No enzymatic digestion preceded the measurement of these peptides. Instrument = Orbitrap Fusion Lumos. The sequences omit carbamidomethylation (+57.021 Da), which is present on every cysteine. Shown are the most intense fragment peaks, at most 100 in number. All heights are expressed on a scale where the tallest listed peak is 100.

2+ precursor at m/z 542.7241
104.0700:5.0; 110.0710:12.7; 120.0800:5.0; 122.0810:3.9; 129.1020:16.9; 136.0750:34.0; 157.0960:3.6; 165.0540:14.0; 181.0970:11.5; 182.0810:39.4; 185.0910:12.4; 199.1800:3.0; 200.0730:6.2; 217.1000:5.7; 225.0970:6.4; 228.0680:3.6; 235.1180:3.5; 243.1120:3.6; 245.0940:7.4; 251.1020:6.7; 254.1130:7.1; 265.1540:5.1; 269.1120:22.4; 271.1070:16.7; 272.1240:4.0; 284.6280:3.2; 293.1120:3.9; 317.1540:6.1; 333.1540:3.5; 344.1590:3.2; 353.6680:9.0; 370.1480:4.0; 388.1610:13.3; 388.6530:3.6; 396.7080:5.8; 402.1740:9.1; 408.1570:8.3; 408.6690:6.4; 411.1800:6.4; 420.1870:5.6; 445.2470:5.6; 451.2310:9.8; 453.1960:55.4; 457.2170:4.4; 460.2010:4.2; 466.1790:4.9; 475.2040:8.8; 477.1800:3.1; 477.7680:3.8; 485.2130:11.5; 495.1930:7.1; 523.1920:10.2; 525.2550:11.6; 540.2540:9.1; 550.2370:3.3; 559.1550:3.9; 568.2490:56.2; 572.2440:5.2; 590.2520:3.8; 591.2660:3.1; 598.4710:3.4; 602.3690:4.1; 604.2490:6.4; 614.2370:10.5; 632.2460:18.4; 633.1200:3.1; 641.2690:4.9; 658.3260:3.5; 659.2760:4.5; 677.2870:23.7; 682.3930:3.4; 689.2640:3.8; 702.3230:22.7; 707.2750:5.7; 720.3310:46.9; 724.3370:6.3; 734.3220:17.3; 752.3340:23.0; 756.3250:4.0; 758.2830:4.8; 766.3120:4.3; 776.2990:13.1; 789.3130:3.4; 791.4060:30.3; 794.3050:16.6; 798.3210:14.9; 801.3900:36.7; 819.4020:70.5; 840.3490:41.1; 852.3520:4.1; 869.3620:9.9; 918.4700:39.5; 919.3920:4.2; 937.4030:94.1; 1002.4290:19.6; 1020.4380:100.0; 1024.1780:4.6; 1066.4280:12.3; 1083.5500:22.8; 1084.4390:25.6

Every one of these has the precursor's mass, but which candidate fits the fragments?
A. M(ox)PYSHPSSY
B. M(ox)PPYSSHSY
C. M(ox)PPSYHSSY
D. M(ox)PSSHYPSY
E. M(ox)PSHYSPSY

The answer is A. Count the b and y ions that match: 12 for A, 6 for B, 6 for C, 6 for D and 8 for E.

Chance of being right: 0.99
Fragment matches:
182.0810: y1
269.1120: y2
453.1960: y4
590.2520: y5
677.2870: y6
840.3490: y7
937.4030: y8
245.0940: b2
408.1570: b3
495.1930: b4
632.2460: b5
408.6690: b7^2
251.1020: y2-18
572.2440: y5-18
659.2760: y6-18
919.3920: y8-18
460.2010: y8-18^2
181.0970: b2-64
344.1590: b3-64
477.1800: b4-18
568.2490: b5-64
614.2370: b5-18
752.3340: b7-64
798.3210: b7-18
217.1000: a2
604.2490: a5
1084.4390: precursor
254.1130: internal PSS-18
272.1240: internal PSS
370.1480: internal YSH-18
388.1610: internal YSH
485.2130: internal PYSH
110.0710: Imm-H
136.0750: Imm-Y